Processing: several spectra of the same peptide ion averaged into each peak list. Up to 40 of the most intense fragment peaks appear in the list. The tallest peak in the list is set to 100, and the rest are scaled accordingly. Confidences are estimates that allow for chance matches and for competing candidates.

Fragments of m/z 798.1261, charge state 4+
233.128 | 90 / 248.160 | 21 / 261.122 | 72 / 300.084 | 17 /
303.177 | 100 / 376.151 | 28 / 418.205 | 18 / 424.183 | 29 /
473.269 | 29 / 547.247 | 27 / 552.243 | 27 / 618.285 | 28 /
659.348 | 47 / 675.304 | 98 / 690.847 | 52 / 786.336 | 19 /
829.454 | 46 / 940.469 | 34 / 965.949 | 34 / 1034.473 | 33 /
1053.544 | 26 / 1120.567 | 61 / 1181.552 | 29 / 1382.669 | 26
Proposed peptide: AAGATTANITQAIEQMRGGESVNDQGAEDQR (toss-up, 60%)
Peak labels:
303.177	y2
418.205	y3
547.247	y4
618.285	y5
675.304	y6
786.336	y7-NH3

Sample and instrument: The origin of the sample is Escherichia coli. Ions fragmented via HCD.